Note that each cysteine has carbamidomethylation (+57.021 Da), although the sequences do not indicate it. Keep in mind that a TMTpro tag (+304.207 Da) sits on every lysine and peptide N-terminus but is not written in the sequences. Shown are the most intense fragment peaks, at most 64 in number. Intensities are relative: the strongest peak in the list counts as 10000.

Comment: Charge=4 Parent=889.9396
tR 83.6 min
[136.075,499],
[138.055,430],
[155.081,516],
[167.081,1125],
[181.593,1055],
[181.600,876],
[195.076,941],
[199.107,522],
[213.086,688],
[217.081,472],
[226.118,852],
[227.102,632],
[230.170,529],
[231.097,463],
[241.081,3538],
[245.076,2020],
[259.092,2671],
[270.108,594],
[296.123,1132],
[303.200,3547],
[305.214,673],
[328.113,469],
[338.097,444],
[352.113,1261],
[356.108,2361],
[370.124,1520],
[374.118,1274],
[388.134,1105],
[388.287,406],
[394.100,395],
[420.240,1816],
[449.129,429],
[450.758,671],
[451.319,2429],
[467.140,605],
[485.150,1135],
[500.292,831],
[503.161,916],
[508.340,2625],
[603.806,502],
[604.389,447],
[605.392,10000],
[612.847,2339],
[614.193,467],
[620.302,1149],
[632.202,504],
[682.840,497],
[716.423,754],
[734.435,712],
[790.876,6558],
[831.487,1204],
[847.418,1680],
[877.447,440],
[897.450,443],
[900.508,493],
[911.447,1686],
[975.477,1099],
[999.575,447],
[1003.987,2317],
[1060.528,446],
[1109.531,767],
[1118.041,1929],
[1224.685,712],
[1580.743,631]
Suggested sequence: DWRDETVGTTDLQQGIDPGAVS(ph)PEPGK, probability 99%
Chemical formula: C138[13C]14H241N36[15N]4O55P | Calculated mass: 3555.7380 Da | Precursor mass error: -2.4 ppm | Matched intensity: 66% | Cleavages seen: 16 of 26 | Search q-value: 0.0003 | Taxon: Mus musculus | Neutral mass: 3555.729 Da | Residues whose order the peaks leave open: W2-D4, E5-V7, G8-T9, T10-D11, P18-S22
Matched peaks: 451.319 y1, 508.340 y2, 605.392 y3, 303.200 y3++, 734.435 y4, 831.487 y5, 420.240 b1, 877.447 b4, 603.806 b7++, 682.840 b9++, 1580.743 b11, 790.876 b11++, 847.418 b12++, 911.447 b13++, 975.477 b14++, 1003.987 b15++, 1060.528 b16++, 1118.041 b17++, 716.423 y4-H2O, 900.508 y6-H3PO4, 450.758 y6-H3PO4++, 999.575 y7-H3PO4, 500.292 y7-H3PO4++, 1224.685 y10-H3PO4, 612.847 y10-H3PO4++, 1109.531 b17-NH3++, 155.081 internal PG, 199.107 internal PE-CO, 213.086 internal DP, 217.081 internal TD, 226.118 internal PGA, 227.102 internal PE, 231.097 internal ET, 245.076 internal DE, 270.108 internal DPG, 394.100 internal S(ph)PE, 305.214 whole tag

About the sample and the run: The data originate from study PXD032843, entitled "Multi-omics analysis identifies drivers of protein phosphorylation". Derived from Mus musculus. Conditions of this sample: strain: Collaborative Cross strains (mixed in multiplex); material: heart; treatment: fasted 6 hours; extract: Fe-NTA phosphopeptide enrichment; multiplexed samples: male and female mice of 58 Collaborative Cross strains plus pooled reference. The protein sample was treated with trypsin for digestion. Note that fragmentation was by HCD.